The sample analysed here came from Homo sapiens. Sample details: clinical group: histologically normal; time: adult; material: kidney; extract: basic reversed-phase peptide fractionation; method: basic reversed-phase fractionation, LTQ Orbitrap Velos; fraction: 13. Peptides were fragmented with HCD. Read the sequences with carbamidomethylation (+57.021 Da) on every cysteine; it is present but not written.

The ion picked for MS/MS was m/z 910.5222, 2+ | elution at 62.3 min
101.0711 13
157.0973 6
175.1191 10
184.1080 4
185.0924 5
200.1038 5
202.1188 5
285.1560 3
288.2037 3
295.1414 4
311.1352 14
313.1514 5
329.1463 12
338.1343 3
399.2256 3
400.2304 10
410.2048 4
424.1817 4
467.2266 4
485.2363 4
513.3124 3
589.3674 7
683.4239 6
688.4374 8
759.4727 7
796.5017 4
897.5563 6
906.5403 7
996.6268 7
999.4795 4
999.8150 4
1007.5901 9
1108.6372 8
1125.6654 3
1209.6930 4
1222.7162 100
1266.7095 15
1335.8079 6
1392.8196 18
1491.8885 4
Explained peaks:
101.0711,immonium Q
157.0973,internal VG
175.1191,y1
200.1038,internal AQ
285.1560,internal QVG
311.1352,b3-H2O
329.1463,b3
400.2304,y4
410.2048,b4-H2O
467.2266,b5-H2O
485.2363,b5
513.3124,y5
683.4239,y7
796.5017,y8
897.5563,y9
996.6268,y10
1108.6372,y11-NH3
1125.6654,y11
1222.7162,y12
1335.8079,y13
1392.8196,y14
1491.8885,y15
Putative peptide: EAQVGLPEVTLGLLPGAR (prob. 99%)
PTMs: none
Molecular formula: C81H138N22O25
Mass error: +5.2 ppm
Explained intensity: 71%
Taxon: Homo sapiens
Stretches of unproven order: E1-Q3, G12-L13, P15-A17